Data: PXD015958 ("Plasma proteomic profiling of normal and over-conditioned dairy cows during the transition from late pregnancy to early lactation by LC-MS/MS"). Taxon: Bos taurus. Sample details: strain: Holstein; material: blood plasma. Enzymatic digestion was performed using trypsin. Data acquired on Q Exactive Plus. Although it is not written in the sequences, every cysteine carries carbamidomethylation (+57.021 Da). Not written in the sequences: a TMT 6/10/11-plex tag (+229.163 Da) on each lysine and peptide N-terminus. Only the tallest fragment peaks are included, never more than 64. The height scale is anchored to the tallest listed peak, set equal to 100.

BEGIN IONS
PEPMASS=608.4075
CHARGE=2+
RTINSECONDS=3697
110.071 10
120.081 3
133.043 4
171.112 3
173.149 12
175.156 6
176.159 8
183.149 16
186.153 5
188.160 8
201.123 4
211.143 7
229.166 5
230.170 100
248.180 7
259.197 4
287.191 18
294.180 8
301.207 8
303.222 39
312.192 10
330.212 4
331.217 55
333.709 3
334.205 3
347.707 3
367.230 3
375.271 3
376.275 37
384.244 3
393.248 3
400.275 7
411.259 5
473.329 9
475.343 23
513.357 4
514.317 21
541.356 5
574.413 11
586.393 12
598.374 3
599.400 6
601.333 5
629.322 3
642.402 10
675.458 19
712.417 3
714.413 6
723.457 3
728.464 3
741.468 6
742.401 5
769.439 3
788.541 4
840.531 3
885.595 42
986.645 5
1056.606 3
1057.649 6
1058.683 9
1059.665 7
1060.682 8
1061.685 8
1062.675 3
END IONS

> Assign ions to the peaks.
y1 at 376.275 | y2 at 475.343 | y3 at 574.413 | y4 at 675.458 | y5 at 788.541 | y6 at 885.595 | b1 at 331.217 | b3 at 541.356 | b4 at 642.402 | b5 at 741.468 | b6 at 840.531 | b5-H2O at 723.457 | a1 at 303.222 | a2 at 400.275 | a3 at 513.357 | p-H2O++ at 599.400 | int(PI-CO) at 183.149 | int(TV) at 201.123 | int(PI) at 211.143 | int(PIT-H2O) at 294.180 | int(PIT) at 312.192 | int(PITV) at 411.259 | intact tag at 230.170

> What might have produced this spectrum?
TPITVVK, firm, 99%

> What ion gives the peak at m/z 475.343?
Ion: y2. m/z: 475.343. Corresponds to the last 2 residues (VK), charge 1+.

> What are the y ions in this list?
y1, y2, y3, y4, y5 and y6.

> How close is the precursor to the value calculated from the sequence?
The theoretical m/z is 608.4075, which gives an error of 0.0 ppm.

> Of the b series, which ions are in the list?
b1, b3, b4, b5 and b6.